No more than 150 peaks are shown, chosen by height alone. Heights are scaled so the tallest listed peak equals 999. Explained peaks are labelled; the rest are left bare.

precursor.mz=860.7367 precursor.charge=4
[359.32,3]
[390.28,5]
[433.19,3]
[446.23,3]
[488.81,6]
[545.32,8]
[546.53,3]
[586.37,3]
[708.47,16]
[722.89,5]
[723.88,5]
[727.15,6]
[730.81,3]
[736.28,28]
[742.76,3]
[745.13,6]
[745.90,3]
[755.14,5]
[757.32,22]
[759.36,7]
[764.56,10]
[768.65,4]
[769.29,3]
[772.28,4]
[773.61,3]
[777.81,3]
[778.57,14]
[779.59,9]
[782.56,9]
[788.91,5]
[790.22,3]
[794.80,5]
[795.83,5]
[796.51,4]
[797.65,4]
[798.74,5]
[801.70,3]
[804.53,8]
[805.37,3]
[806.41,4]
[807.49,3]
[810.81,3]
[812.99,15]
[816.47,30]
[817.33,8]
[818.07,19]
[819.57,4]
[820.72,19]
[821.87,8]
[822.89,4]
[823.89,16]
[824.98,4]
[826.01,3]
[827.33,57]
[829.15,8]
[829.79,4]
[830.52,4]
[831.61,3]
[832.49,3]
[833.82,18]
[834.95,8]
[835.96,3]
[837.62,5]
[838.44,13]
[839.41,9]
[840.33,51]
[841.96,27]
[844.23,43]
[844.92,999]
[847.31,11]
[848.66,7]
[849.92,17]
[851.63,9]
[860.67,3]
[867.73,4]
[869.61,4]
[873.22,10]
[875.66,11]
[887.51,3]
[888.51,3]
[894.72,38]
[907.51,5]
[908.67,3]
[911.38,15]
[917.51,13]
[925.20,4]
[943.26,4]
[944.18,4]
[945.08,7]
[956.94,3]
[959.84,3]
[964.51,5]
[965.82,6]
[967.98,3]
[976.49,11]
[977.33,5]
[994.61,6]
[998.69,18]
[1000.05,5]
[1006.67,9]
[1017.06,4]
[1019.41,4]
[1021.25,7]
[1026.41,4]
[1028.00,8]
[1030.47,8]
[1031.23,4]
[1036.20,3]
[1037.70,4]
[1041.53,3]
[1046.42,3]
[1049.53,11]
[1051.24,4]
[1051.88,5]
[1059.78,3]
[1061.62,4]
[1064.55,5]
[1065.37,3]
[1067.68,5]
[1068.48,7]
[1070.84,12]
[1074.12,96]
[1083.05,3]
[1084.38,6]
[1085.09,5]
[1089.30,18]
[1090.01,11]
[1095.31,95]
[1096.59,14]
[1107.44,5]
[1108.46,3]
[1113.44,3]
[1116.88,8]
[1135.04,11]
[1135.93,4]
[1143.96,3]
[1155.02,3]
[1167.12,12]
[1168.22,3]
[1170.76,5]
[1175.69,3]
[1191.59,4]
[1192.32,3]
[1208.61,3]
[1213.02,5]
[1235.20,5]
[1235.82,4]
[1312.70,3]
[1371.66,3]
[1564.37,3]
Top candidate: no reliable match
Neutral mass: 3438.918 Da

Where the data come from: The specimen is from Saccharomyces cerevisiae. Sample conditions: run type: fraction series; method: TMT 2-plex, multinotch SPS-MS3, Orbitrap Fusion; fraction: super-fraction 5. Fragment m/z values are accurate only to about 0.5.